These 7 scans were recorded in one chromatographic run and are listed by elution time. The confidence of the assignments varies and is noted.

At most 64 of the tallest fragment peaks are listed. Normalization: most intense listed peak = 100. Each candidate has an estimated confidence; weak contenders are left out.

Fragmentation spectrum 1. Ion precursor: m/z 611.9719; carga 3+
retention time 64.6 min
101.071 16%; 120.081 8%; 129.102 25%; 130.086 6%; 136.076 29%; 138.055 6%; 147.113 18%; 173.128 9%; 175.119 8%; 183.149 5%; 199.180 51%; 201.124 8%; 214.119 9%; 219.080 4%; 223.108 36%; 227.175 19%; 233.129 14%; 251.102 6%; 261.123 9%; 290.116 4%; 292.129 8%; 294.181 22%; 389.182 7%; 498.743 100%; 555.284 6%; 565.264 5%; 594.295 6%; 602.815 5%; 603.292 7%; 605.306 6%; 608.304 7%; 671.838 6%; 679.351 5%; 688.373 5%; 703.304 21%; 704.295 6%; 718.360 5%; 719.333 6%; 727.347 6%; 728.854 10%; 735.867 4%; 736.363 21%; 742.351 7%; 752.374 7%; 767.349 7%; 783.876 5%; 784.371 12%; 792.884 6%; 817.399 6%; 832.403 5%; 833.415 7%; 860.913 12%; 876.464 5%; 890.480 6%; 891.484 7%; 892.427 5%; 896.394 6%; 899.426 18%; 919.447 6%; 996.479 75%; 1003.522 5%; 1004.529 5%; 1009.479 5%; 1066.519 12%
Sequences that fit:
#1 ISYQYIFSDKN(deam)NNVK (prob. 40%)
#2 ISYQYIFSDKNN(deam)NVK (prob. 35%)
#3 ISYQYIFSDKNNN(deam)VK (prob. 25%)
Interpreted peaks (first sequence):
101.071 16% (Q immonium); 120.081 8% (F immonium); 129.102 25% (y1-H2O); 130.086 6% (y1-NH3); 136.076 29% (Y immonium); 138.055 6% (?); 147.113 18% (y1); 173.128 9% (a2); 175.119 8% (?); 183.149 5% (?); 199.180 51% (?); 201.124 8% (b2); 214.119 9% (?); 219.080 4% (?); 223.108 36% (?); 227.175 19% (?); 233.129 14% (?); 251.102 6% (?); 261.123 9% (?); 290.116 4% (?); 292.129 8% (?); 294.181 22% (?); 389.182 7% (?); 498.743 100% (?); 555.284 6% (?); 565.264 5% (?); 594.295 6% (?); 602.815 5% (?); 603.292 7% (?); 605.306 6% (?); 608.304 7% (?); 671.838 6% (y11++); 679.351 5% (?); 688.373 5% (?); 703.304 21% (?); 704.295 6% (?); 718.360 5% (?); 719.333 6% (?); 727.347 6% (y12-NH3++); 728.854 10% (?); 735.867 4% (y12++); 736.363 21% (?); 742.351 7% (?); 752.374 7% (?); 767.349 7% (?); 783.876 5% (?); 784.371 12% (?); 792.884 6% (?); 817.399 6% (y13++); 832.403 5% (?); 833.415 7% (?); 860.913 12% (y14++); 876.464 5% (?); 890.480 6% (?); 891.484 7% (?); 892.427 5% (?); 896.394 6% (?); 899.426 18% (?); 919.447 6% (y8); 996.479 75% (?); 1003.522 5% (?); 1004.529 5% (?); 1009.479 5% (?); 1066.519 12% (y9)

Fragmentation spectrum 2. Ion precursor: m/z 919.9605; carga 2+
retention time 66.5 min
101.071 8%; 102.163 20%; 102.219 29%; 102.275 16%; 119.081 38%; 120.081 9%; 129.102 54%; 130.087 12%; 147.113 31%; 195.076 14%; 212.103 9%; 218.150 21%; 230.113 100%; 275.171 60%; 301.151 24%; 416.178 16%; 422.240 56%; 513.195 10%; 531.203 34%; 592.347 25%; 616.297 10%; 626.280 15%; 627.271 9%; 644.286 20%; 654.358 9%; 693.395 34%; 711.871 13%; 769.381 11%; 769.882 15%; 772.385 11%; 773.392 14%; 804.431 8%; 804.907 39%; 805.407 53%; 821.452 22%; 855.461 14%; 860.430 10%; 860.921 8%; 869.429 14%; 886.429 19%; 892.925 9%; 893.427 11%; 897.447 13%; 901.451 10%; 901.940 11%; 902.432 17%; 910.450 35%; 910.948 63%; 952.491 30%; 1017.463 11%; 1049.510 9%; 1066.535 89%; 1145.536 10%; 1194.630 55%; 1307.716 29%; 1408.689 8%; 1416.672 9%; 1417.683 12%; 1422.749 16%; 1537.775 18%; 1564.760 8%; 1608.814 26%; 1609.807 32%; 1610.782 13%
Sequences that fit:
#1 TQADDLKNMQTGLFGAK as its M+1 isotope (prob. 99%)
Calculated monoisotopic mass: 1836.9040 Da
Order taken from the database: T1-Q2, G12-L13
Interpreted peaks:
101.071 8% (Q immonium); 102.163 20% (?); 102.219 29% (?); 102.275 16% (?); 119.081 38% (?); 120.081 9% (F immonium); 129.102 54% (y1-H2O); 130.087 12% (y1-NH3); 147.113 31% (y1); 195.076 14% (?); 212.103 9% (b2-H2O); 218.150 21% (y2); 230.113 100% (b2); 275.171 60% (y3); 301.151 24% (b3); 416.178 16% (b4); 422.240 56% (y4); 513.195 10% (b5-H2O); 531.203 34% (b5); 592.347 25% (y6); 616.297 10% (a6); 626.280 15% (b6-H2O); 627.271 9% (b6-NH3); 644.286 20% (b6); 654.358 9% (y12++); 693.395 34% (y7); 711.871 13% (y13++); 769.381 11% (y14++); 769.882 15% (y14++ 13C); 772.385 11% (b7); 773.392 14% (b7 13C); 804.431 8% (y8-NH3); 804.907 39% (y15++); 805.407 53% (y15++ 13C); 821.452 22% (y8); 855.461 14% (?); 860.430 10% (y16-NH3++); 860.921 8% (?); 869.429 14% (?); 886.429 19% (b8); 892.925 9% (?); 893.427 11% (?); 897.447 13% (?); 901.451 10% (?); 901.940 11% (?); 902.432 17% (?); 910.450 35% (precursor-H2O++); 910.948 63% (precursor-NH3++); 952.491 30% (y9); 1017.463 11% (b9); 1049.510 9% (y10-NH3); 1066.535 89% (y10); 1145.536 10% (b10); 1194.630 55% (y11); 1307.716 29% (y12); 1408.689 8% (?); 1416.672 9% (b13); 1417.683 12% (b13 13C); 1422.749 16% (y13); 1537.775 18% (y14); 1564.760 8% (?); 1608.814 26% (y15); 1609.807 32% (y15 13C); 1610.782 13% (?)

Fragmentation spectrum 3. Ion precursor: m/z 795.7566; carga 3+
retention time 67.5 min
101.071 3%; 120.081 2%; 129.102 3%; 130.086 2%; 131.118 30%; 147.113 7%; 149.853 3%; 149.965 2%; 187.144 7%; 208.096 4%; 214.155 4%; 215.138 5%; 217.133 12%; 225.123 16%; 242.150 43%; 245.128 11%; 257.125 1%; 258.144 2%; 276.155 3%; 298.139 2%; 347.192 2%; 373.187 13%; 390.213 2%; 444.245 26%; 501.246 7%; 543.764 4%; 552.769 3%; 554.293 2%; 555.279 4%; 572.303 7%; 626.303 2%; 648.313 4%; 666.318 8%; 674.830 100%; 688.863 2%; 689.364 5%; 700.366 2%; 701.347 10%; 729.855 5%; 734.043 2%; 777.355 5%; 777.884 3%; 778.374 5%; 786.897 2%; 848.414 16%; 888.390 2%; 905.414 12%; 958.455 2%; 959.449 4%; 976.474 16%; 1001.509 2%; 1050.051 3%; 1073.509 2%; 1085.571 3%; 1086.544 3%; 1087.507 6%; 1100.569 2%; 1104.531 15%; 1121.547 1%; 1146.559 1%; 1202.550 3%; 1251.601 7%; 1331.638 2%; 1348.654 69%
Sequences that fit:
#1 TIAPTTIEVVDNGPGITKETEAK as its M+1 isotope (prob. 60%)
Interpreted peaks:
101.071 3% (?); 120.081 2% (?); 129.102 3% (y1-H2O); 130.086 2% (y1-NH3); 131.118 30% (?); 147.113 7% (y1); 149.853 3% (?); 149.965 2% (?); 187.144 7% (a2); 208.096 4% (?); 214.155 4% (?); 215.138 5% (b2); 217.133 12% (?); 225.123 16% (?); 242.150 43% (?); 245.128 11% (?); 257.125 1% (?); 258.144 2% (?); 276.155 3% (?); 298.139 2% (?); 347.192 2% (y3); 373.187 13% (?); 390.213 2% (?); 444.245 26% (?); 501.246 7% (?); 543.764 4% (?); 552.769 3% (?); 554.293 2% (?); 555.279 4% (?); 572.303 7% (?); 626.303 2% (?); 648.313 4% (?); 666.318 8% (?); 674.830 100% (?); 688.863 2% (?); 689.364 5% (?); 700.366 2% (y20+++); 701.347 10% (?); 729.855 5% (?); 734.043 2% (?); 777.355 5% (?); 777.884 3% (?); 778.374 5% (?); 786.897 2% (?); 848.414 16% (?); 888.390 2% (?); 905.414 12% (?); 958.455 2% (?); 959.449 4% (?); 976.474 16% (?); 1001.509 2% (y19++); 1050.051 3% (y20++); 1073.509 2% (?); 1085.571 3% (y21++); 1086.544 3% (?); 1087.507 6% (?); 1100.569 2% (?); 1104.531 15% (?); 1121.547 1% (?); 1146.559 1% (?); 1202.550 3% (?); 1251.601 7% (?); 1331.638 2% (?); 1348.654 69% (?)

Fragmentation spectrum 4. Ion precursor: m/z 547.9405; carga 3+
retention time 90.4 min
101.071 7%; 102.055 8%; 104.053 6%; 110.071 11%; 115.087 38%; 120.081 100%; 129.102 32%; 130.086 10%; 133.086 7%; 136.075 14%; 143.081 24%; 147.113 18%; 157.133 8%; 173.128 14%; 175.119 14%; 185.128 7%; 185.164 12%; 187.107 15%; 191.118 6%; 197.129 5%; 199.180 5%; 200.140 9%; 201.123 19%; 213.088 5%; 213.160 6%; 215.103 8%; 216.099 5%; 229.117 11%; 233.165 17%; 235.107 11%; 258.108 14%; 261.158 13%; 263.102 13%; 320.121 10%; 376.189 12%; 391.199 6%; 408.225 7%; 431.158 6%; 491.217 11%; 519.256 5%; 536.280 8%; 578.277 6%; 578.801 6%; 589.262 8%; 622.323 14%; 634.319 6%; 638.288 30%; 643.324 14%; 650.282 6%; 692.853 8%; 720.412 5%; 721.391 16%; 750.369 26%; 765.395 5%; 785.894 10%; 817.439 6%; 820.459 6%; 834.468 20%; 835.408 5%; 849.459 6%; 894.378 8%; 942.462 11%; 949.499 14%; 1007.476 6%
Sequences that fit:
#1 AADVETLGDLVQFNK + a sodium ion in place of a proton (+21.982 Da) (site open) (prob. 90%)
Interpreted peaks:
101.071 7% (Q immonium); 102.055 8% (E immonium); 104.053 6% (?); 110.071 11% (?); 115.087 38% (a2); 120.081 100% (F immonium); 129.102 32% (y1-H2O); 130.086 10% (y1-NH3); 133.086 7% (?); 136.075 14% (?); 143.081 24% (b2); 147.113 18% (y1); 157.133 8% (?); 173.128 14% (?); 175.119 14% (?); 185.128 7% (?); 185.164 12% (int(LV-CO)); 187.107 15% (int(DV-CO)); 191.118 6% (?); 197.129 5% (?); 199.180 5% (?); 200.140 9% (?); 201.123 19% (int(VE-CO)); 213.088 5% (?); 213.160 6% (int(LV)); 215.103 8% (int(DV)); 216.099 5% (?); 229.117 11% (int(VE)); 233.165 17% (?); 235.107 11% (?); 258.108 14% (b3); 261.158 13% (y2); 263.102 13% (?); 320.121 10% (?); 376.189 12% (?); 391.199 6% (y3-NH3); 408.225 7% (y3); 431.158 6% (?); 491.217 11% (?); 519.256 5% (y4-NH3); 536.280 8% (y4); 578.277 6% (?); 578.801 6% (y10++); 589.262 8% (?); 622.323 14% (?); 634.319 6% (y11-H2O++); 638.288 30% (?); 643.324 14% (y11++); 650.282 6% (?); 692.853 8% (y12++); 720.412 5% (?); 721.391 16% (?); 750.369 26% (y13++); 765.395 5% (?); 785.894 10% (y14++); 817.439 6% (?); 820.459 6% (?); 834.468 20% (?); 835.408 5% (?); 849.459 6% (?); 894.378 8% (b9); 942.462 11% (y8); 949.499 14% (?); 1007.476 6% (b10)

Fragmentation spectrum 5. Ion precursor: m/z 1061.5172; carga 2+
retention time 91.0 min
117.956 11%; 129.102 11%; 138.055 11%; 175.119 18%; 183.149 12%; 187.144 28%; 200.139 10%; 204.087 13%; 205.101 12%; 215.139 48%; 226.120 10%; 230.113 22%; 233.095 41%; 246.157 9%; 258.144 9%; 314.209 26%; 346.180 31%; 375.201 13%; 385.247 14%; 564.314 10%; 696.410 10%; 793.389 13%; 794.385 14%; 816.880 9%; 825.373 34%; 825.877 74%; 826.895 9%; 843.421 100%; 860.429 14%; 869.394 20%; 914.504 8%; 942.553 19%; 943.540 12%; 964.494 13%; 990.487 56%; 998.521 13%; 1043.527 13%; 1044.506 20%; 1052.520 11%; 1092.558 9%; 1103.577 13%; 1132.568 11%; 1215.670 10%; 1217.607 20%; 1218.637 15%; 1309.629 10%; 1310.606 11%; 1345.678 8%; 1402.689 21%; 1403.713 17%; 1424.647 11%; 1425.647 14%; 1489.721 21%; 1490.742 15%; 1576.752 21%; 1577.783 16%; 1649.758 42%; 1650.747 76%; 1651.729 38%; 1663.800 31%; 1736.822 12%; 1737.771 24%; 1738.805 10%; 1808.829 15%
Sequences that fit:
#1 TMILSSSGQNIFPEEIEAR (prob. 90%)
Calculated monoisotopic mass: 2121.0412 Da
Order taken from the database: T1-M2, P13-I16
Interpreted peaks:
117.956 11% (?); 129.102 11% (?); 138.055 11% (?); 175.119 18% (y1); 183.149 12% (?); 187.144 28% (?); 200.139 10% (?); 204.087 13% (?); 205.101 12% (a2); 215.139 48% (?); 226.120 10% (?); 230.113 22% (?); 233.095 41% (b2); 246.157 9% (y2); 258.144 9% (?); 314.209 26% (int(ILS)); 346.180 31% (b3); 375.201 13% (y3); 385.247 14% (?); 564.314 10% (?); 696.410 10% (?); 793.389 13% (?); 794.385 14% (?); 816.880 9% (?); 825.373 34% (?); 825.877 74% (?); 826.895 9% (?); 843.421 100% (y7); 860.429 14% (?); 869.394 20% (?); 914.504 8% (?); 942.553 19% (?); 943.540 12% (?); 964.494 13% (?); 990.487 56% (y8); 998.521 13% (?); 1043.527 13% (?); 1044.506 20% (?); 1052.520 11% (precursor-H2O++); 1092.558 9% (?); 1103.577 13% (y9); 1132.568 11% (b11); 1215.670 10% (?); 1217.607 20% (y10); 1218.637 15% (?); 1309.629 10% (?); 1310.606 11% (?); 1345.678 8% (y11); 1402.689 21% (y12); 1403.713 17% (?); 1424.647 11% (?); 1425.647 14% (?); 1489.721 21% (y13); 1490.742 15% (?); 1576.752 21% (y14); 1577.783 16% (?); 1649.758 42% (?); 1650.747 76% (?); 1651.729 38% (?); 1663.800 31% (y15); 1736.822 12% (?); 1737.771 24% (?); 1738.805 10% (?); 1808.829 15% (?)

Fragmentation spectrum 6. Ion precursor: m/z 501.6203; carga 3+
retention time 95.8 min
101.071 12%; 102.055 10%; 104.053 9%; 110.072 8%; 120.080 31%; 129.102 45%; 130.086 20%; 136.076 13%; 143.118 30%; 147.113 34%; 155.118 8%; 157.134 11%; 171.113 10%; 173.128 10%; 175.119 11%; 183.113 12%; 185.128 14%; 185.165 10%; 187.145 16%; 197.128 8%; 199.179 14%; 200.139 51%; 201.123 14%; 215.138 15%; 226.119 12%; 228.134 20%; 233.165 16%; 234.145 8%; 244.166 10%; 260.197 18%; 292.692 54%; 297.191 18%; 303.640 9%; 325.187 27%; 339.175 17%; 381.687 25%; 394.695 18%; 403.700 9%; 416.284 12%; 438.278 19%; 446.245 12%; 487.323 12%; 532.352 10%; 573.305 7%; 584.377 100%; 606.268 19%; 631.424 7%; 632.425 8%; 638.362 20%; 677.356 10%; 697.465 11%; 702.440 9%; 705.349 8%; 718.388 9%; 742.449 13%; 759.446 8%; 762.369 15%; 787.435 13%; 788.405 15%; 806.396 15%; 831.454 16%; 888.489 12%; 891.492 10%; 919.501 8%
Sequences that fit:
#1 NLIDQVTIPAGVLK, carrying a sodium ion in place of a proton (+21.982 Da) at an undetermined site (prob. 90%)
Species: Bacteroides intestinalis
Interpreted peaks:
101.071 12% (Q immonium); 102.055 10% (?); 104.053 9% (?); 110.072 8% (?); 120.080 31% (?); 129.102 45% (y1-H2O); 130.086 20% (y1-NH3); 136.076 13% (?); 143.118 30% (?); 147.113 34% (y1); 155.118 8% (?); 157.134 11% (?); 171.113 10% (?); 173.128 10% (?); 175.119 11% (?); 183.113 12% (?); 185.128 14% (?); 185.165 10% (?); 187.145 16% (?); 197.128 8% (?); 199.179 14% (?); 200.139 51% (a2); 201.123 14% (?); 215.138 15% (?); 226.119 12% (int(PAG)); 228.134 20% (b2); 233.165 16% (?); 234.145 8% (?); 244.166 10% (y5++); 260.197 18% (y2); 292.692 54% (y6++); 297.191 18% (?); 303.640 9% (?); 325.187 27% (int(PAGV)); 339.175 17% (?); 381.687 25% (?); 394.695 18% (?); 403.700 9% (?); 416.284 12% (y4); 438.278 19% (?); 446.245 12% (?); 487.323 12% (y5); 532.352 10% (?); 573.305 7% (y11-NH3++); 584.377 100% (y6); 606.268 19% (?); 631.424 7% (?); 632.425 8% (?); 638.362 20% (y12++); 677.356 10% (a6); 697.465 11% (y7); 702.440 9% (?); 705.349 8% (b6); 718.388 9% (?); 742.449 13% (?); 759.446 8% (?); 762.369 15% (?); 787.435 13% (?); 788.405 15% (?); 806.396 15% (b7); 831.454 16% (?); 888.489 12% (?); 891.492 10% (?); 919.501 8% (?)

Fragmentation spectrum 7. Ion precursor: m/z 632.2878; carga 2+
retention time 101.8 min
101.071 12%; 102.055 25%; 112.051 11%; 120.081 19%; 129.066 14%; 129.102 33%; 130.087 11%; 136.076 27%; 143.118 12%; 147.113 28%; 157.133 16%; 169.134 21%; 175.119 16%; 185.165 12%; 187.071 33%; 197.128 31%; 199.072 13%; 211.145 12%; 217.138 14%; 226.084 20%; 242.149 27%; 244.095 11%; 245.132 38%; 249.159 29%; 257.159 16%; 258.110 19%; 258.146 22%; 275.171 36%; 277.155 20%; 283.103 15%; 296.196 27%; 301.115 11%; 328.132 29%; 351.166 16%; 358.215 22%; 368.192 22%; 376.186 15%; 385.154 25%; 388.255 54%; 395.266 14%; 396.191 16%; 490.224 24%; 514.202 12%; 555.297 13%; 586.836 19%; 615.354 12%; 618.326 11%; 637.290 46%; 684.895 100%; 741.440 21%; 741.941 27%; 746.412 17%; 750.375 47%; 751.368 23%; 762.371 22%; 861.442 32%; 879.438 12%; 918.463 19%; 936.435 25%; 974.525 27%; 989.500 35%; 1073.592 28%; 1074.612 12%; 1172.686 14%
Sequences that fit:
#1 C(pyrocam)LAGELFNGGDK (prob. 70%)
Interpreted peaks:
101.071 12% (?); 102.055 25% (E immonium); 112.051 11% (?); 120.081 19% (F immonium); 129.066 14% (?); 129.102 33% (y1-H2O); 130.087 11% (y1-NH3); 136.076 27% (?); 143.118 12% (?); 147.113 28% (y1); 157.133 16% (?); 169.134 21% (?); 175.119 16% (?); 185.165 12% (?); 187.071 33% (?); 197.128 31% (?); 199.072 13% (?); 211.145 12% (?); 217.138 14% (?); 226.084 20% (?); 242.149 27% (?); 244.095 11% (?); 245.132 38% (?); 249.159 29% (?); 257.159 16% (?); 258.110 19% (?); 258.146 22% (?); 275.171 36% (?); 277.155 20% (?); 283.103 15% (?); 296.196 27% (?); 301.115 11% (?); 328.132 29% (b3); 351.166 16% (?); 358.215 22% (?); 368.192 22% (?); 376.186 15% (y4); 385.154 25% (b4); 388.255 54% (?); 395.266 14% (?); 396.191 16% (?); 490.224 24% (y5); 514.202 12% (b5); 555.297 13% (?); 586.836 19% (?); 615.354 12% (?); 618.326 11% (?); 637.290 46% (y6); 684.895 100% (?); 741.440 21% (?); 741.941 27% (?); 746.412 17% (?); 750.375 47% (y7); 751.368 23% (?); 762.371 22% (?); 861.442 32% (?); 879.438 12% (?); 918.463 19% (?); 936.435 25% (y9); 974.525 27% (?); 989.500 35% (?); 1073.592 28% (?); 1074.612 12% (?); 1172.686 14% (?)

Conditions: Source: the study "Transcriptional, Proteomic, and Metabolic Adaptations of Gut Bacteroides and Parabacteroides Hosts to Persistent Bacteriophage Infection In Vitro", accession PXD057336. Digested with trypsin. The peptide ions were fragmented by HCD; the mass spectrometer was Orbitrap Exploris 480.